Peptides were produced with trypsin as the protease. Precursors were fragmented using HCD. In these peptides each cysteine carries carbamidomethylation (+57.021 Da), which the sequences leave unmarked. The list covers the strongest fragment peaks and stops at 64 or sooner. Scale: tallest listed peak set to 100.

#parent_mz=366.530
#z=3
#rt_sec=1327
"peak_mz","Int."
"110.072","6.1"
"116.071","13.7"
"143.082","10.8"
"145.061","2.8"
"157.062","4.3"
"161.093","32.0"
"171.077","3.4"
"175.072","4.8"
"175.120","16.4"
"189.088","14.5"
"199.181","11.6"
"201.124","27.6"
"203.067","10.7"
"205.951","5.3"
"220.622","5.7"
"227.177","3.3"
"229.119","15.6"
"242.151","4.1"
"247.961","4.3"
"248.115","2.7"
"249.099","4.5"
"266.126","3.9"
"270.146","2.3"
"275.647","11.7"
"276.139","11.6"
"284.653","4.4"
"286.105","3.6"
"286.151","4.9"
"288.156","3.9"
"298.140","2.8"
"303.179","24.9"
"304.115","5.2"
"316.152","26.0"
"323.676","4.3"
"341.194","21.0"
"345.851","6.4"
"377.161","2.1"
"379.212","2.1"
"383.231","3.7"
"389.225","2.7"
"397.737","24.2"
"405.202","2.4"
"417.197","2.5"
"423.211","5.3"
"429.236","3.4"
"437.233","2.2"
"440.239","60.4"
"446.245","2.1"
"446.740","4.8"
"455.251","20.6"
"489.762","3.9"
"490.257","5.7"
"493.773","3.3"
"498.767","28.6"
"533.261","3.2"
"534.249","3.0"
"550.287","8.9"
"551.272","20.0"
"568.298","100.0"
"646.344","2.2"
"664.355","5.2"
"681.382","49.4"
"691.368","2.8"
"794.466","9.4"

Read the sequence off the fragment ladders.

The 3+ precursor at m/z 366.530 corresponds to a neutral mass of 1096.568 Da.

In the y series, reading runs from the C-terminus and begins at water plus a proton (19.018):
y1 175.120: +156.102 = R
y2 303.179: +128.059 = Q
y3 440.239: +137.060 = H
y4 568.298: +128.059 = Q
y5 681.382: +113.084 = L/I
y6 794.466: +113.084 = L/I
Gap between the last y ion and the whole peptide (MH+): 303.11 = a gap (residues unknown)

b series, N-terminal end first, starting from the mass of a proton (1.007):
b2 189.088: +188.081 = a gap that may be G + M, or S + T (this step gives no order)
b3 304.115: +115.027 = D
b4 417.197: +113.082 = L/I

So far the sequence reads [188.081 Da]DLLQHQR, with masses in place of the unread parts. Any L could be I.

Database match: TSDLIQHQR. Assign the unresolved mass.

188.081: TS, 188.080 by calculation
Peptide mass: 1096.563 Da (calculated).

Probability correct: 0.99
Assignments: 110.072 (imm. H) | 161.093 (a2) | 171.077 (b2-H2O) | 175.072 (int. SD-CO) | 175.120 (y1) | 189.088 (b2) | 199.181 (int. LI-CO) | 201.124 (int. DL-CO) | 203.067 (int. SD) | 220.622 (y3²⁺) | 227.177 (int. LI) | 229.119 (int. DL) | 242.151 (int. IQ) | 266.126 (int. QH) | 276.139 (y4-NH3²⁺) | 284.653 (y4²⁺) | 286.105 (b3-H2O) | 286.151 (y2-NH3) | 298.140 (int. SDL-H2O) | 303.179 (y2) | 304.115 (b3) | 316.152 (int. SDL) | 341.194 (y5²⁺) | 379.212 (int. IQH) | 389.225 (y6-NH3²⁺) | 397.737 (y6²⁺) | 417.197 (b4) | 423.211 (y3-NH3) | 429.236 (int. SDLI) | 440.239 (y3) | 446.245 (y7-H2O²⁺) | 446.740 (y7-NH3²⁺) | 455.251 (y7²⁺) | 489.762 (y8-H2O²⁺) | 490.257 (y8-NH3²⁺) | 498.767 (y8²⁺) | 550.287 (y4-H2O) | 551.272 (y4-NH3) | 568.298 (y4) | 664.355 (y5-NH3) | 681.382 (y5) | 794.466 (y6)